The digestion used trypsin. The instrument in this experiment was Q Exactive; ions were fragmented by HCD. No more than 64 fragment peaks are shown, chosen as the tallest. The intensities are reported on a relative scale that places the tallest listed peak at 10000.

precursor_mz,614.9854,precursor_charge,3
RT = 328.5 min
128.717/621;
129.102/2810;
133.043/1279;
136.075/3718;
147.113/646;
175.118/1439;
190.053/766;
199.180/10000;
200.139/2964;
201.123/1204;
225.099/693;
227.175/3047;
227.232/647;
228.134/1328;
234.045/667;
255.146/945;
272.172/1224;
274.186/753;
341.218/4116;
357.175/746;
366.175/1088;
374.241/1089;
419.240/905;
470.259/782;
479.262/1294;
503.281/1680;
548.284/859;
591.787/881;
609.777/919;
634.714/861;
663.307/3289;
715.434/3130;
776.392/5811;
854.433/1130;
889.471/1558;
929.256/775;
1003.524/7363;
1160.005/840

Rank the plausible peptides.
LIDHIFDNC(+57.02)VIENIK
Match probability: 99%
Lower-ranked matches: none

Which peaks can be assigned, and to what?
- y(1)-H2O, 129.102
- C(cam) immonium, 133.043
- y(1), 147.113
- a(2), 199.180
- b(2), 227.175
- IEN internal, 357.175
- IDH internal, 366.175
- y(3), 374.241
- IENI internal, 470.259
- b(4), 479.262
- y(4), 503.281
- y(6), 715.434
- b(7), 854.433
Probably mixed in: LINLLDEFPR (2+), giving y(1) 175.118, y(2) 272.172, b(3) 341.218, y(3) 419.240, y(4) 548.284, y(5) 663.307, y(6) 776.392, y(7) 889.471, y(8) 1003.524